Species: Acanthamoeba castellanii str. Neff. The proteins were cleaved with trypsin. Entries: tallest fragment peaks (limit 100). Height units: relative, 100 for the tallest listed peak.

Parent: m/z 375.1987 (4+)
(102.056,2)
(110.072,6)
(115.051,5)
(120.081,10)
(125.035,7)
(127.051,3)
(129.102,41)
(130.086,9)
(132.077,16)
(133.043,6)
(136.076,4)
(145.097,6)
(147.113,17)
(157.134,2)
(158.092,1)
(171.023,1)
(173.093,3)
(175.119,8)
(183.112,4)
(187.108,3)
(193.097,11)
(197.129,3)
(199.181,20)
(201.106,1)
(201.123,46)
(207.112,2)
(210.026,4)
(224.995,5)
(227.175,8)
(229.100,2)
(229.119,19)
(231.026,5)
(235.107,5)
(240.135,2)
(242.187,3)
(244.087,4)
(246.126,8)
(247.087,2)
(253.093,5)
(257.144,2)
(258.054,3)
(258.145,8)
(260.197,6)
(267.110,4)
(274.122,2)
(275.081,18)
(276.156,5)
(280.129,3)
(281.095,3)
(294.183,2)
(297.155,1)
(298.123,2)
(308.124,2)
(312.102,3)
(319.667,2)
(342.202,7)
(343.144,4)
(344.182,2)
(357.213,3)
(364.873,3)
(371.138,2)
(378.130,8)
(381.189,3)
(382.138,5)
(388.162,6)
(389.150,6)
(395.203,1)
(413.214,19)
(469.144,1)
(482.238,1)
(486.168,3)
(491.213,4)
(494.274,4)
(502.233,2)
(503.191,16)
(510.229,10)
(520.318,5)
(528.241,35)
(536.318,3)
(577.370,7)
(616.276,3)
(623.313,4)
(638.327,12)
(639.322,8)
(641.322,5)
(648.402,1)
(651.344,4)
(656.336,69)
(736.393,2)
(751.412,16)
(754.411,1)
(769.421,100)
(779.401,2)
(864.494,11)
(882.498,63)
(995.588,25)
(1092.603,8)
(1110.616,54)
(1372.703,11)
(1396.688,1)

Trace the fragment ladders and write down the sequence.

Precursor m/z = 375.1987, charge = 4+, neutral mass = 1496.766 Da.

y-ion ladder, read starting at the C-terminus, from H2O plus a proton (19.018):
y1 147.113: +128.095 = K
y2 276.156: +129.043 = E
y3 413.214: +137.058 = H
y4 528.241: +115.027 = D
y5 656.336: +128.095 = K
y6 769.421: +113.085 = L/I
y7 882.498: +113.077 = L/I
y8 995.588: +113.090 = L/I
y9 1110.616: +115.028 = D
From the final y ion to the whole peptide (MH+): 387.16 = a stretch of undetermined residues

Take a proton (1.007) as the start and read the b series from the N-terminus:
b2 275.081: +274.074 = a gap, perhaps C(+57.02) + N
b3 388.162: +113.081 = L/I
b4 503.191: +115.029 = D
b5 616.276: +113.085 = L/I

These steps get as far as <274.074>LDLLLKDHEK, leaving the gaps open. I and L are not distinguished.

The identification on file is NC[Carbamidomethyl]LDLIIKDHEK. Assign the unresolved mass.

274.074 = NC[Carbamidomethyl] (calculated 274.074)
The whole peptide comes to 1496.766 Da, against 1496.766 measured.

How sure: 99%
Interpreted peaks: 769.421 is y6; 656.336 is y5; 882.498 is y7; 1110.616 is y9; 201.123 is internal-LD-CO; 129.102 is y1-H2O; 528.241 is y4; 995.588 is y8; 199.181 is internal-LI-CO; 413.214 is y3; 229.119 is internal-LD; 275.081 is b2; 147.113 is y1; 503.191 is b4; 751.412 is y6-H2O; 638.327 is y5-H2O; 864.494 is y7-H2O; 510.229 is y4-H2O; 130.086 is y1-NH3; 1092.603 is y9-H2O; 246.126 is internal-C[Carbamidomethyl]L-CO; 227.175 is internal-LI; 258.145 is y2-H2O; 342.202 is internal-LDL; 110.072 is imm H; 388.162 is b3; 133.043 is imm C(cam); 389.150 is internal-C[Carbamidomethyl]LD; 253.093 is internal-DH; 276.156 is y2; 382.138 is internal-DHE; 267.110 is internal-HE; 494.274 is internal-IKDH; 381.189 is internal-KDH; 357.213 is internal-IKD; 486.168 is b4-NH3; 616.276 is b5; 258.054 is b2-NH3; 242.187 is internal-IK; 319.667 is y5-H2O^2; 207.112 is y3^2; 274.122 is internal-C[Carbamidomethyl]L; 247.087 is a2; 102.056 is imm E; 257.144 is y6^3; 502.233 is internal-C[Carbamidomethyl]LDL; 371.138 is b3-NH3; 395.203 is y3-H2O